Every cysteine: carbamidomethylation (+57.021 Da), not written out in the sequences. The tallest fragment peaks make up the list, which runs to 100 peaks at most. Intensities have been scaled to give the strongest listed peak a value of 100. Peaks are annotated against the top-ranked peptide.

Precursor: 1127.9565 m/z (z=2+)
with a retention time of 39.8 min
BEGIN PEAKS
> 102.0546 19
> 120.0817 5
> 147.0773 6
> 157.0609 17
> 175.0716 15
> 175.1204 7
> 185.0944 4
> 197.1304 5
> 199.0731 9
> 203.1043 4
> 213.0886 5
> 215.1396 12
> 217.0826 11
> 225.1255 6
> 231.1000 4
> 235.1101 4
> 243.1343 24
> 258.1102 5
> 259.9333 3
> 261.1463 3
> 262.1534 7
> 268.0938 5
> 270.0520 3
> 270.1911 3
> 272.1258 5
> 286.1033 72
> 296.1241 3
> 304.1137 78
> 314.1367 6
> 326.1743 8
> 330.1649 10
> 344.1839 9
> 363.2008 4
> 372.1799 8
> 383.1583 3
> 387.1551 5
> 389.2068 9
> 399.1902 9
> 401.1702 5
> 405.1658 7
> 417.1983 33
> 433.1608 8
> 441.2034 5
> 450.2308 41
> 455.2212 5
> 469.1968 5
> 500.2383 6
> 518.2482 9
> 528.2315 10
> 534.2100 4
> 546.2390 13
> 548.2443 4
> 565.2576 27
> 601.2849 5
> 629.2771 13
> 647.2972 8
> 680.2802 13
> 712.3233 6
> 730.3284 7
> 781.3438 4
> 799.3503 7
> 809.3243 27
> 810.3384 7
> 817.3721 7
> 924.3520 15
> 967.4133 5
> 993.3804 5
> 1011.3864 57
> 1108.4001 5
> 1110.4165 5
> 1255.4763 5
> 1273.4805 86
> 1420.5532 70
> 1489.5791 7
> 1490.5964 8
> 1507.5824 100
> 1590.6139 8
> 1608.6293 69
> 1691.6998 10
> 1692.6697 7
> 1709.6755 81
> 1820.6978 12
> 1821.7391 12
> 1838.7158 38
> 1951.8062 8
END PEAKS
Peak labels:
immonium E	102.0546
immonium F	120.0817
a2	147.0773
b2-18	157.0609
b2	175.0716
y1	175.1204
int. SE-18	199.0731
int. TT	203.1043
int. EL-28	215.1396
int. SE	217.0826
int. EL-18	225.1255
int. SF	235.1101
int. EL	243.1343
y2	262.1534
b3-18	286.1033
b3	304.1137
int. SEL	330.1649
int. LET	344.1839
y3	363.2008
b4-18	399.1902
b4	417.1983
y4	450.2308
a5	518.2482
b5-18	528.2315
b5	546.2390
y5	565.2576
b6-18	629.2771
y6	680.2802
b7-18	730.3284
y7	809.3243
y8	924.3520
y9-18	993.3804
y9	1011.3864
y10-18	1108.4001
y11-18	1255.4763
y11	1273.4805
y12	1420.5532
y13-18	1489.5791
y13	1507.5824
y14-18	1590.6139
y14	1608.6293
y15	1709.6755
y16-18	1820.6978
y16	1838.7158
y17	1951.8062
Best match: SSELETTSFFDSDEDDSTSR (0.99)
Modifications: none | Formula: C91H135N23O44 | Precursor mass error: -2.2 ppm | Bonds covered: 17 of 19 | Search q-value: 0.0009 | Protein: Segment polarity protein dishevelled homolog DVL-3 (DVL3, Q92997) | Organism: Homo sapiens | Precursor neutral mass: 2253.898 Da

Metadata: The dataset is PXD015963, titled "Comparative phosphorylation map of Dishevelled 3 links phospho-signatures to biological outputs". Sample origin: Homo sapiens. Conditions of this sample: strain: HEK293T; material: cells, anti-FLAG immunoprecipitate (DVL3 gel band); genotype: FLAG-DVL3 overexpression; treatment: CK1ε co-expression; extract: unenriched digest. Peptides were generated by digestion with trypsin. For these measurements the instrument was LTQ Orbitrap Elite and fragmentation was done by HCD.